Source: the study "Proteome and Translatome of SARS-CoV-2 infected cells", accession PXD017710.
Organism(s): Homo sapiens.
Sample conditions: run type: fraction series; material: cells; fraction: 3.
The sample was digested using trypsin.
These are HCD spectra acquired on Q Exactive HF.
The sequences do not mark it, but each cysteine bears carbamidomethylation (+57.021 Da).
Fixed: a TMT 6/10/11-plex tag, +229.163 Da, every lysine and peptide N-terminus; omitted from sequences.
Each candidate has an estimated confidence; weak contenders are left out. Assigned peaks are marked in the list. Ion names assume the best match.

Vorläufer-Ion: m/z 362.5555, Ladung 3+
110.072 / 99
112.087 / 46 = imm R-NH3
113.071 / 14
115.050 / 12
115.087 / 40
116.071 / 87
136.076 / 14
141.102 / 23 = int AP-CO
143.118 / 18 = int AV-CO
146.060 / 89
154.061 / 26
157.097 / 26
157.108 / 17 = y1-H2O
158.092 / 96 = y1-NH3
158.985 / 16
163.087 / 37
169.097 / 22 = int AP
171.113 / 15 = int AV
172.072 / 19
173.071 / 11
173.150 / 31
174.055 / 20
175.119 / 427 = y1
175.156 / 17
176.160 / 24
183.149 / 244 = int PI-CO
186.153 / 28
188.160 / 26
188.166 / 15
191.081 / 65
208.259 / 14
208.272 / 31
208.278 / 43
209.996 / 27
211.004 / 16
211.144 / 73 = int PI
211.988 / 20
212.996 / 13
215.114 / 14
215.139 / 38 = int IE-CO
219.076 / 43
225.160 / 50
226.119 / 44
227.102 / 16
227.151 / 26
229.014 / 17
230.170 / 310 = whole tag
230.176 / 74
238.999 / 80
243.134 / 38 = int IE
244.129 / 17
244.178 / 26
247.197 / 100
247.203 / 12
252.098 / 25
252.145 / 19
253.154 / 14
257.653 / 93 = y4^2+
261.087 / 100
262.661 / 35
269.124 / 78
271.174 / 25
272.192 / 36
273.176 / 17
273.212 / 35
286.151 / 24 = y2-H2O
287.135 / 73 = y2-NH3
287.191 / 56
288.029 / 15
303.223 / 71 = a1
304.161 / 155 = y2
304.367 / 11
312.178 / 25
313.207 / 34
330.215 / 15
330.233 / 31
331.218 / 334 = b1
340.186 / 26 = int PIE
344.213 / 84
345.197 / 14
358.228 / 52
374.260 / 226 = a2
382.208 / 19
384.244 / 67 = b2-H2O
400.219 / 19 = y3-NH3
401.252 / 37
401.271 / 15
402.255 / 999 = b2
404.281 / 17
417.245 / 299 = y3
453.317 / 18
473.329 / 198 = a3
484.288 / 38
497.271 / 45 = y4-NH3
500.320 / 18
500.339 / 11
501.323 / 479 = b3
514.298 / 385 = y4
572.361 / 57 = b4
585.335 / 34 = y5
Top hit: TAVAPIER
Match confidence: firm, 99%
Could also be: none close
Calculated monoisotopic mass: 1084.6443 Da
Cleavages seen: 7 of 7
Order not fixed by the main ion series: none